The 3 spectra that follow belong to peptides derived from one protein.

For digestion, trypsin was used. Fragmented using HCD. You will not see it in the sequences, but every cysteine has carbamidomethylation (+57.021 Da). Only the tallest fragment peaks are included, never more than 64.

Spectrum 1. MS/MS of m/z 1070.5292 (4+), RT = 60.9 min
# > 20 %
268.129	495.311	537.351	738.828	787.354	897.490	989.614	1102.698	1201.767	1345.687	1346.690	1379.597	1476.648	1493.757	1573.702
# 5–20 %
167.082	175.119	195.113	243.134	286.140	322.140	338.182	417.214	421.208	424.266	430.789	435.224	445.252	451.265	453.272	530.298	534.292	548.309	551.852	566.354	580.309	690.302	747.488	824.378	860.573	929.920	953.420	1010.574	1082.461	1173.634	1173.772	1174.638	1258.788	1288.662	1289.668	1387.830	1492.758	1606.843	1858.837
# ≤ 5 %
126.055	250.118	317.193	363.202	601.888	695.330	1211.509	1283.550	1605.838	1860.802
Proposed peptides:
- RPAVLPLLELVGESGNNTSTDGSLPSTPPPAEEEEDELYR | 99%
Matched peaks: 175.119 = y1; 338.182 = y2; 451.265 = y3; 580.309 = y4; 695.330 = y5; 824.378 = y6; 953.420 = y7; 1082.461 = y8; 1211.509 = y9; 1379.597 = y11; 690.302 = y11^2; 1476.648 = y12; 738.828 = y12^2; 1573.702 = y13; 787.354 = y13^2; 1858.837 = y16; 929.920 = y16^2; 424.266 = b4; 537.351 = b5; 747.488 = b7; 860.573 = b8; 430.789 = b8^2; 989.614 = b9; 495.311 = b9^2; 1102.698 = b10; 551.852 = b10^2; 1201.767 = b11; 1258.788 = b12; 1387.830 = b13; 1173.772 = a11; 195.113 = internal-PP; 243.134 = internal-LE; 268.129 = internal-VGE-18; 286.140 = internal-VGE; 363.202 = internal-PPPA; 453.272 = internal-PLLE; 566.354 = internal-PLLEL

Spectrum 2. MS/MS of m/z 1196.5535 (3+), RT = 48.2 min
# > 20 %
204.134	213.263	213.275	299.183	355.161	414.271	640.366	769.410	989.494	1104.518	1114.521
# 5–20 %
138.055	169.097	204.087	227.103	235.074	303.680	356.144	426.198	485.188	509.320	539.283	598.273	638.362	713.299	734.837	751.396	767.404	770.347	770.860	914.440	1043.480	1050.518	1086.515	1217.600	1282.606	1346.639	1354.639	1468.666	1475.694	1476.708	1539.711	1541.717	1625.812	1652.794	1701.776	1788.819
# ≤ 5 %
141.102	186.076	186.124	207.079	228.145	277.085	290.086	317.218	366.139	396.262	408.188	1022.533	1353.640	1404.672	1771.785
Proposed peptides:
- RAAPLEEM(+15.99)EAPAADAIM(+15.99)SPEEELDGYEPEPLGK | 99%
Matched peaks: 204.134 = y2; 317.218 = y3; 414.271 = y4; 640.366 = y6; 769.410 = y7; 989.494 = y9; 1104.518 = y10; 1217.600 = y11; 1346.639 = y12; 1475.694 = y13; 1701.776 = y15; 1788.819 = y16; 228.145 = b2; 299.183 = b3; 509.320 = b5; 638.362 = b6; 767.404 = b7; 914.440 = b8; 1043.480 = b9; 1114.521 = b10; 1282.606 = b12; 1353.640 = b13; 1468.666 = b14; 734.837 = b14^2; 1539.711 = b15; 1652.794 = b16; 186.124 = y2-18; 396.262 = y4-18; 751.396 = y7-18; 1086.515 = y10-18; 1771.785 = y16-17; 1050.518 = b10-64; 1404.672 = b14-64; 141.102 = internal-AP-28; 169.097 = internal-AP; 207.079 = internal-M(+15.99)S-28; 227.103 = internal-PE; 235.074 = internal-M(+15.99)S; 277.085 = internal-EM(+15.99); 355.161 = internal-PAAD; 356.144 = internal-PEE; 426.198 = internal-PAADA; 485.188 = internal-PEEE; 539.283 = internal-PAADAI; 598.273 = internal-PEEEL; 713.299 = internal-PEEELD; 1354.639 = b13 13C; 1476.708 = y13 13C

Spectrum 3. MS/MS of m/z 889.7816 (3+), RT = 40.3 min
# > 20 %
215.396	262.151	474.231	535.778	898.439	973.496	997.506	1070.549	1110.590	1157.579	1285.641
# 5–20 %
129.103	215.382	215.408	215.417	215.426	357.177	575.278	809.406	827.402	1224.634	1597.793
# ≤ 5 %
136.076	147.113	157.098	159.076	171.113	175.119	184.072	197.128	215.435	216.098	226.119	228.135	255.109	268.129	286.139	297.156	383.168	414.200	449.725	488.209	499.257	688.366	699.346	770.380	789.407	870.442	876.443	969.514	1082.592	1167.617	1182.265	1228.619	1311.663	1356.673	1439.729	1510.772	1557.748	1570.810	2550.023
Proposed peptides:
- REIGGGEAGAVIGGSAGASPPSTLTPDSR | 99%
Matched peaks: 175.119 = y1; 262.151 = y2; 474.231 = y4; 575.278 = y5; 688.366 = y6; 789.407 = y7; 876.443 = y8; 973.496 = y9; 1070.549 = y10; 535.778 = y10^2; 1157.579 = y11; 1228.619 = y12; 1285.641 = y13; 1356.673 = y14; 1557.748 = y17; 699.346 = b7; 770.380 = b8; 827.402 = b9; 414.200 = b9^2; 898.439 = b10; 449.725 = b10^2; 997.506 = b11; 499.257 = b11^2; 1110.590 = b12; 1167.617 = b13; 1224.634 = b14; 1311.663 = b15; 1439.729 = b17; 1510.772 = b18; 1597.793 = b19; 870.442 = a10; 969.514 = a11; 1082.592 = a12; 159.076 = internal-SA; 171.113 = internal-IG; 216.098 = internal-GSA; 228.135 = internal-IGG; 268.129 = internal-PST-18; 286.139 = internal-PST; 357.177 = internal-EIGG

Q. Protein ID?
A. Induced myeloid leukemia cell differentiation protein Mcl-1 (MCL1, Q07820, Homo sapiens).

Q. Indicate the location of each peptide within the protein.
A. REIGGGEAGAVIGGSAGASPPSTLTPDSR (46-74), RAAPLEEMEAPAADAIMSPEEELDGYEPEPLGK (104-136), RPAVLPLLELVGESGNNTSTDGSLPSTPPPAEEEEDELYR (137-176).

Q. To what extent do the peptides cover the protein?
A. 29% (102 of 350 residues).